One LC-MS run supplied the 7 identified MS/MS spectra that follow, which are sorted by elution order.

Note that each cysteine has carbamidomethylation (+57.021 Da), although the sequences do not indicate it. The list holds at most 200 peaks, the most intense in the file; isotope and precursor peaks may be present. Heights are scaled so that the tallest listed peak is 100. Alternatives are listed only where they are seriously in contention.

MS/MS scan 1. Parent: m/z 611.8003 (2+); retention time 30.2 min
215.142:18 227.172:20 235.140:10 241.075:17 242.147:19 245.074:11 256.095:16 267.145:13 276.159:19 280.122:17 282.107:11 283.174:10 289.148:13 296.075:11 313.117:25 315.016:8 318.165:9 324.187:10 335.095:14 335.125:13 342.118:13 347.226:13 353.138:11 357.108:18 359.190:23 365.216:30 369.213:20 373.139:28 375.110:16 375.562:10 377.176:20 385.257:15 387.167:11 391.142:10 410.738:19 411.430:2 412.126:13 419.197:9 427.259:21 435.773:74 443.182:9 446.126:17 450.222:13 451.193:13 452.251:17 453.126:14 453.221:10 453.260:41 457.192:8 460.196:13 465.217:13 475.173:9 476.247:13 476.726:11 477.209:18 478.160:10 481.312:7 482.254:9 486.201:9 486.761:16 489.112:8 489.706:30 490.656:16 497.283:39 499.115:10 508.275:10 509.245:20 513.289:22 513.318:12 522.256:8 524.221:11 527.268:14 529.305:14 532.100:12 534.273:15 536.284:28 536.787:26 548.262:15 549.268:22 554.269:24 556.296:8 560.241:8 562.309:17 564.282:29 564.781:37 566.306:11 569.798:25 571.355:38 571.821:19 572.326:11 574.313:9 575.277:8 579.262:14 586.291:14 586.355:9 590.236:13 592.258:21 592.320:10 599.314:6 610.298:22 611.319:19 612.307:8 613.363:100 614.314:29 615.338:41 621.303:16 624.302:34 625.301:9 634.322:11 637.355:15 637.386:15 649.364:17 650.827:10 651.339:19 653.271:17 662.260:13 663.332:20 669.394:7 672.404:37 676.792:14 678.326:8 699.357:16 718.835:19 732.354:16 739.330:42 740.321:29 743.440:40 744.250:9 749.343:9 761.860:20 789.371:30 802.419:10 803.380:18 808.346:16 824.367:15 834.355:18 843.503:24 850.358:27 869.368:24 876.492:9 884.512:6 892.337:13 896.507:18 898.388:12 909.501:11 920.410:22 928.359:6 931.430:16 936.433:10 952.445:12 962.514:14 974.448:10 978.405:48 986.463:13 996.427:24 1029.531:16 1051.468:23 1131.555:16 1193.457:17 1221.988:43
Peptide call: LLQEDGDSFAK
Assignment confidence: 0.90
Other contenders: none
Elemental formula: C53H83N13O20 | Theoretical neutral mass: 1221.5877 Da | Backbone bonds with an ion: 5 of 10
Annotated peaks: [(227.172, "b2"), (365.216, "y3"), (452.251, "y4"), (489.706, "y9-H2O++"), (549.268, "y5-H2O"), (599.314, "b5"), (624.302, "y6"), (625.301, "y6 13C"), (739.330, "y7"), (850.358, "y8-H2O"), (978.405, "y9-H2O"), (996.427, "y9")]

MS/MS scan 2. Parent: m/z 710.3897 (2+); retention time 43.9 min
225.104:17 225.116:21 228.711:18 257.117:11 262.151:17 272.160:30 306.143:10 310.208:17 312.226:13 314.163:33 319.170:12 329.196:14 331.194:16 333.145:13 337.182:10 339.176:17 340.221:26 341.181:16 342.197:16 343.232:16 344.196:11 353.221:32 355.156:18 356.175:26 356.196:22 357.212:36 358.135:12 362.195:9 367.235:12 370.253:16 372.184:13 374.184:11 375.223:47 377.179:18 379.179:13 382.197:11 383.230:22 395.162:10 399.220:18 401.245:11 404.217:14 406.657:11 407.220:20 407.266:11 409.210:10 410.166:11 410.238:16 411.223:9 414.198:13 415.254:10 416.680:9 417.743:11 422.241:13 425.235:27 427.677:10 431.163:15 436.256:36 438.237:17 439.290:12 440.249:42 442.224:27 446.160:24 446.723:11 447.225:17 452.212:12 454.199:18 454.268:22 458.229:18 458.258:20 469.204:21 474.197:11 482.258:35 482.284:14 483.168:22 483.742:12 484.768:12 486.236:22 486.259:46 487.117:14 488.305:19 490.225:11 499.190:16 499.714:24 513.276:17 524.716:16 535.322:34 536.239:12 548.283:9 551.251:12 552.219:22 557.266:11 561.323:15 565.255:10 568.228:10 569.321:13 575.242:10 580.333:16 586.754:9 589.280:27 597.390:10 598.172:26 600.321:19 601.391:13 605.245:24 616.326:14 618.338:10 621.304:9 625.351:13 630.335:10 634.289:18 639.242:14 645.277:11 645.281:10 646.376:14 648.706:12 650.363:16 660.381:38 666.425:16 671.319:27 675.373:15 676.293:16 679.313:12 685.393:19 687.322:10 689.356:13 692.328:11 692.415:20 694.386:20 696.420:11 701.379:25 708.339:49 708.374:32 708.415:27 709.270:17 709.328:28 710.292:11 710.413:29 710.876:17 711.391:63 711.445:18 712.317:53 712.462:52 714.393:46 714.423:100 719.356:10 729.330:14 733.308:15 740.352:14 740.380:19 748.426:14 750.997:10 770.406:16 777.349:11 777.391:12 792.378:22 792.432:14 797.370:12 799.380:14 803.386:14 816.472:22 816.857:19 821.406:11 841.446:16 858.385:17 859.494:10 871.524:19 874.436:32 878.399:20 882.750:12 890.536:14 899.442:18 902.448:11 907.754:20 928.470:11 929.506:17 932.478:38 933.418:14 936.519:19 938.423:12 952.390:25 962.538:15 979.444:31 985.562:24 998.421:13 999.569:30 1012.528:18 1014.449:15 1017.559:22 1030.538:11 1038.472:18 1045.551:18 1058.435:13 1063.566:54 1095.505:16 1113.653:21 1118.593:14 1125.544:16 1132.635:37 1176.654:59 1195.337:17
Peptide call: DKLESVM[Oxidation]LILDK
Assignment confidence: 0.90
Other contenders: none
Elemental formula: C62H110N14O21S | Theoretical neutral mass: 1418.7691 Da | Backbone bonds with an ion: 7 of 11
Annotated peaks: [(357.212, "b3"), (375.223, "y3"), (458.229, "b8-NH3++"), (458.258, "a4"), (486.259, "b4"), (488.305, "y4"), (601.391, "y5"), (701.379, "precursor-H2O++"), (748.426, "y6"), (932.478, "b8"), (999.569, "y9-CH4SO"), (1017.559, "a9"), (1045.551, "b9"), (1063.566, "y9"), (1176.654, "y10")]

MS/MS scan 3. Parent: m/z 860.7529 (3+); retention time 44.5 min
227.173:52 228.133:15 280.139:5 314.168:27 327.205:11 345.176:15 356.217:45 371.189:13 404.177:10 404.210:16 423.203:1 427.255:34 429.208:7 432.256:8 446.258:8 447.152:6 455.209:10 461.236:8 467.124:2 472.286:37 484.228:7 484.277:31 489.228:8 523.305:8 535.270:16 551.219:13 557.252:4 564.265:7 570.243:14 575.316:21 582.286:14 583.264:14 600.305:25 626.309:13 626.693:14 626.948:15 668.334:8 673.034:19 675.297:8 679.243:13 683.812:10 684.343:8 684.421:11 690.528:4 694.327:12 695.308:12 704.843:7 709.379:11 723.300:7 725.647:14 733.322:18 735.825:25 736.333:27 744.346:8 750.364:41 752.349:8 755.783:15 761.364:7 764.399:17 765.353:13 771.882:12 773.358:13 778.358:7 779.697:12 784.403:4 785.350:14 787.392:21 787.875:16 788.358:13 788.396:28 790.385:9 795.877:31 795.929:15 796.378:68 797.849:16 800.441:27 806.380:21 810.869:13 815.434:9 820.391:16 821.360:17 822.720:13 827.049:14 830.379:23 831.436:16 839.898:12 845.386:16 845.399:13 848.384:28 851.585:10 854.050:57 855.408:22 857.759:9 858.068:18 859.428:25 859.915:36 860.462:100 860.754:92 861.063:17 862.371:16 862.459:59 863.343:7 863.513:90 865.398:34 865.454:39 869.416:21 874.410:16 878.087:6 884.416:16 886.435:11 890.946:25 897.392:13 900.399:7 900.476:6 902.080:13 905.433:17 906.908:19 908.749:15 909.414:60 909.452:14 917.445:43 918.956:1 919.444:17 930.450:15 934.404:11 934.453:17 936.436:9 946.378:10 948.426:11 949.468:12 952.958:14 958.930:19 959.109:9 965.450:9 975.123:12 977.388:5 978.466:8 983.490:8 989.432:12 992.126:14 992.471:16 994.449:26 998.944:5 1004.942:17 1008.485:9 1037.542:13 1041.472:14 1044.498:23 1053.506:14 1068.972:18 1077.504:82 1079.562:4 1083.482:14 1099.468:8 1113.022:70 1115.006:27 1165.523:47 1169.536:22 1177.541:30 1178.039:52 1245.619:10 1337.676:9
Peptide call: ILEAGNDSTENVGSVGHIPDLESAR
Assignment confidence: 0.90
Other contenders: none
Elemental formula: C107H174N32O42 | Theoretical neutral mass: 2579.2463 Da | Backbone bonds with an ion: 11 of 24
Annotated peaks: [(227.173, "b2"), (356.217, "b3"), (427.255, "b4"), (484.277, "b5"), (575.316, "y5"), (787.392, "y7"), (860.754, "precursor+++"), (890.946, "y17++"), (900.476, "y8"), (934.453, "y18++"), (1037.542, "y9"), (1068.972, "y21-NH3++"), (1077.504, "y21++"), (1113.022, "y22++"), (1177.541, "y23++"), (1178.039, "y23++ 13C"), (1337.676, "y13")]

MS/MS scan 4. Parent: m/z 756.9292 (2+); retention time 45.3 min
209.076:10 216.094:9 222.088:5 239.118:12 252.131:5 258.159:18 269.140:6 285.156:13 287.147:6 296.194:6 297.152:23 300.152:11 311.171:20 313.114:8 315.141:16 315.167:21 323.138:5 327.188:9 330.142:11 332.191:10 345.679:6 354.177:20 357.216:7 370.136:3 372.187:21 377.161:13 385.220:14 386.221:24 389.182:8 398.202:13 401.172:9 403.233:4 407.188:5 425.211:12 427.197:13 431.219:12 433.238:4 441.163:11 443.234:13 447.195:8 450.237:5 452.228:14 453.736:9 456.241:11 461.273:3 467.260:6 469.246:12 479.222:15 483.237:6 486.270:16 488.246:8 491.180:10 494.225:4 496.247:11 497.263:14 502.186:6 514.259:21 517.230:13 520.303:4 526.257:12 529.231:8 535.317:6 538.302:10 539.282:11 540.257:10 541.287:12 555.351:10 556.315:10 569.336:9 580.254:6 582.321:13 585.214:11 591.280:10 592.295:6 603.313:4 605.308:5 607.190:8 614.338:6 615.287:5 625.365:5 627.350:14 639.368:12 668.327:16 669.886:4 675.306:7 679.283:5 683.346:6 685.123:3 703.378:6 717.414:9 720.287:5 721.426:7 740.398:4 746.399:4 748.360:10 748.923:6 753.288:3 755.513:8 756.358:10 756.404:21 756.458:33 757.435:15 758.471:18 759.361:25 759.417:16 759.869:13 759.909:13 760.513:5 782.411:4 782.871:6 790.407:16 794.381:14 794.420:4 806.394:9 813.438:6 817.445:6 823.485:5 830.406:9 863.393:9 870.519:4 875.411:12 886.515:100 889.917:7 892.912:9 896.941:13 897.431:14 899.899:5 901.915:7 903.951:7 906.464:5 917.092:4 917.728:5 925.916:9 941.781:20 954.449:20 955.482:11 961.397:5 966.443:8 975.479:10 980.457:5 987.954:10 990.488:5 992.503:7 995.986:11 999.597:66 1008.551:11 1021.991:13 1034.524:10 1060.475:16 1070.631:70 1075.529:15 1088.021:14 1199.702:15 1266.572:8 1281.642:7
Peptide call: AAATQALGLFALHTK
Assignment confidence: 0.99
Other contenders: none
Elemental formula: C69H113N19O19 | Theoretical neutral mass: 1511.8460 Da | Backbone bonds with an ion: 7 of 14
Annotated peaks: [(297.152, "b4-H2O"), (315.167, "b4"), (372.187, "AATQ internal"), (385.220, "y3"), (425.211, "b5-H2O"), (443.234, "b5"), (486.270, "a6"), (496.247, "b6-H2O"), (514.259, "b6"), (569.336, "y5"), (627.350, "b7"), (721.426, "y14++"), (886.515, "y8"), (999.597, "y9"), (1070.631, "y10")]

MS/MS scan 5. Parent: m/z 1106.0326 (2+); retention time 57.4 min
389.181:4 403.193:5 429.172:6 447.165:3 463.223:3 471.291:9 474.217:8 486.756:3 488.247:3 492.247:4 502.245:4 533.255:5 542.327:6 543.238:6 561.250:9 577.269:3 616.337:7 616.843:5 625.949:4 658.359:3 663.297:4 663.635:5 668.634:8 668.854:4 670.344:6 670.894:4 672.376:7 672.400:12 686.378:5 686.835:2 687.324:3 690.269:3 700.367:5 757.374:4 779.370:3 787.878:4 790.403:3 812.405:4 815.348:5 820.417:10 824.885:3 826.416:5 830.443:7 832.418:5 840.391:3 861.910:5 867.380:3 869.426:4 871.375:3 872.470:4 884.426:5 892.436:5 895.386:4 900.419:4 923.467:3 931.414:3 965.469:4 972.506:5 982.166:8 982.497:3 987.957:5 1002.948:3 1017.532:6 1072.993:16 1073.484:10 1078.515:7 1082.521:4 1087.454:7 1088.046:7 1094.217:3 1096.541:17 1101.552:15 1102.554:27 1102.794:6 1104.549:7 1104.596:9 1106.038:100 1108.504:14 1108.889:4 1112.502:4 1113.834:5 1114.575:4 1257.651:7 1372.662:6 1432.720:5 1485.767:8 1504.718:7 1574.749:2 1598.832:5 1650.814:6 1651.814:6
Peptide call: ASSEVSPVTFQWLATDM[Oxidation]PTK
Assignment confidence: 0.90
Other contenders: none
Elemental formula: C98H151N23O33S | Theoretical neutral mass: 2210.0565 Da | Backbone bonds with an ion: 7 of 19
Annotated peaks: [(474.217, "b5"), (492.247, "y4"), (533.255, "a6"), (543.238, "b6-H2O"), (561.250, "b6"), (757.374, "b8"), (779.370, "y7"), (840.391, "b9-H2O"), (869.426, "y15++"), (892.436, "y8"), (1078.515, "y9"), (1106.038, "precursor++"), (1432.720, "b13"), (1650.814, "y14"), (1651.814, "y14 13C")]

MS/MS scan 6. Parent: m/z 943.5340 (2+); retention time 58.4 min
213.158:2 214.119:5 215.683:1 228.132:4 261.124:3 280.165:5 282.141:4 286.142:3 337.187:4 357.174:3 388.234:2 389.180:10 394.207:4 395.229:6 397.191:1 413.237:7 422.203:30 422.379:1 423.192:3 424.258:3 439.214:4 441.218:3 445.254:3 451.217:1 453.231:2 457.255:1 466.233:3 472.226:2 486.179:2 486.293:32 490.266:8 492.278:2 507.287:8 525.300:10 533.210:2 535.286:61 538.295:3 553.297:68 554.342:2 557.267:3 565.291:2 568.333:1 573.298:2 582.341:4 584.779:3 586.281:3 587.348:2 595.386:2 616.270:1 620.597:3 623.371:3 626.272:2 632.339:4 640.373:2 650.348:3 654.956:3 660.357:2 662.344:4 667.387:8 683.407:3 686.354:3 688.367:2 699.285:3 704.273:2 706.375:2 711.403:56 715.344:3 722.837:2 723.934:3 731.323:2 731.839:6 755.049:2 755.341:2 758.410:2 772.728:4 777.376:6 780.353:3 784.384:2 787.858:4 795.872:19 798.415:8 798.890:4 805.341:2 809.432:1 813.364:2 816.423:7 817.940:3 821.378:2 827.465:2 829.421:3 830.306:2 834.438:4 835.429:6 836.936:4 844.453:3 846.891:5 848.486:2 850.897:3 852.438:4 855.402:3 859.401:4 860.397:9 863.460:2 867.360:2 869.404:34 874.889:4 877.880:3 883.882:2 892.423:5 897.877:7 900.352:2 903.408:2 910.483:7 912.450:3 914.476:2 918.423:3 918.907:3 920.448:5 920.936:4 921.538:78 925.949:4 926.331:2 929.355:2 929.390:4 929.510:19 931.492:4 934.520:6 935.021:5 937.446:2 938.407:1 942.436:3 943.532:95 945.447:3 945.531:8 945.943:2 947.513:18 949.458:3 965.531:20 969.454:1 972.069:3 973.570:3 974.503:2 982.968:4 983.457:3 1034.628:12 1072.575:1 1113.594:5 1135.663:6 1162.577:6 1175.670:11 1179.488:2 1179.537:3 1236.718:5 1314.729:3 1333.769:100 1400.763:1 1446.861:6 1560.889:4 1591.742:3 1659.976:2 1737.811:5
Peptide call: EPVNLPTTIPIPQPELK
Assignment confidence: 0.99
Other contenders: none
Elemental formula: C87H144N20O26 | Theoretical neutral mass: 1885.0561 Da | Backbone bonds with an ion: 10 of 16
Annotated peaks: [(214.119, "VN internal"), (228.132, "NL internal"), (413.237, "LPTT internal"), (422.203, "b4-H2O"), (423.192, "b4-NH3"), (424.258, "PVNL internal"), (486.293, "y4"), (525.300, "a5"), (535.286, "b5-H2O"), (553.297, "b5"), (568.333, "y10++"), (623.371, "PTTIPI internal"), (632.339, "b6-H2O"), (650.348, "b6"), (667.387, "y12++"), (711.403, "y6"), (723.934, "y13++"), (834.438, "b8-H2O"), (835.429, "b8-NH3"), (852.438, "b8"), (921.538, "y8"), (934.520, "precursor-H2O++"), (935.021, "precursor-H2O++ 13C"), (943.532, "precursor++"), (947.513, "b9-H2O"), (965.531, "b9"), (1034.628, "y9"), (1135.663, "y10"), (1175.670, "b11"), (1236.718, "y11"), (1333.769, "y12"), (1400.763, "b13"), (1446.861, "y13"), (1560.889, "y14"), (1659.976, "y15")]

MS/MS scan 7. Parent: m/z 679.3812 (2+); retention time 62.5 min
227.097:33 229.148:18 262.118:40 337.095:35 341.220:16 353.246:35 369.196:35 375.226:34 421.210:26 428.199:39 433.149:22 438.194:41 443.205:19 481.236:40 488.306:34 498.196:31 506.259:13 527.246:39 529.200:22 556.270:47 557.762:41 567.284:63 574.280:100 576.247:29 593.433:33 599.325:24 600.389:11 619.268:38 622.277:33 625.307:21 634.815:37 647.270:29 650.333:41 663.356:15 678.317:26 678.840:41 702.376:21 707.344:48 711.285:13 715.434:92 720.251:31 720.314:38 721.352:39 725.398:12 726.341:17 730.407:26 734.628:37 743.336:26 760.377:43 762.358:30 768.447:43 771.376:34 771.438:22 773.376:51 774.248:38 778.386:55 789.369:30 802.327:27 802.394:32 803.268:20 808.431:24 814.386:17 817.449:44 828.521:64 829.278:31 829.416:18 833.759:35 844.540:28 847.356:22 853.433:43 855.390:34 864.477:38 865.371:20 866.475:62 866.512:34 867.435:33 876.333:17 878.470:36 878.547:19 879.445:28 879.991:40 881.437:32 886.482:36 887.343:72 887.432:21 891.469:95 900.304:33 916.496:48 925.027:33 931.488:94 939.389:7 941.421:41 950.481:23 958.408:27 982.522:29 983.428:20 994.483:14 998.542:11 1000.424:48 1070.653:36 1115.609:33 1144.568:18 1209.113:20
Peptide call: SAEELLNIIIDK
Assignment confidence: 0.90
Other contenders: none
Elemental formula: C60H104N14O21 | Theoretical neutral mass: 1356.7500 Da | Backbone bonds with an ion: 5 of 11
Annotated peaks: [(375.226, "y3"), (488.306, "y4"), (625.307, "b6-H2O"), (715.434, "y6"), (828.521, "y7"), (853.433, "b8-NH3"), (1070.653, "y9")]

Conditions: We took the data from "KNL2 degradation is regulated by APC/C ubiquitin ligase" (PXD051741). Organism of origin: Arabidopsis thaliana. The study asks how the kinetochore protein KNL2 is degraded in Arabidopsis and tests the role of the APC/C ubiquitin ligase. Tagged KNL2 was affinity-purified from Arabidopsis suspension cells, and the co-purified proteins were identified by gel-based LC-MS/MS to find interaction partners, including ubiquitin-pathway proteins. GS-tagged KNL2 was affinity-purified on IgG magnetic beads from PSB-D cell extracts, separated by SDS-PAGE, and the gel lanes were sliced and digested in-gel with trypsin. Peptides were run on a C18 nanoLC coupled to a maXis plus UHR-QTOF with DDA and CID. Sample conditions: extract: IgG bead affinity purification, in-gel tryptic digest. The digestion used trypsin. Run on maXis.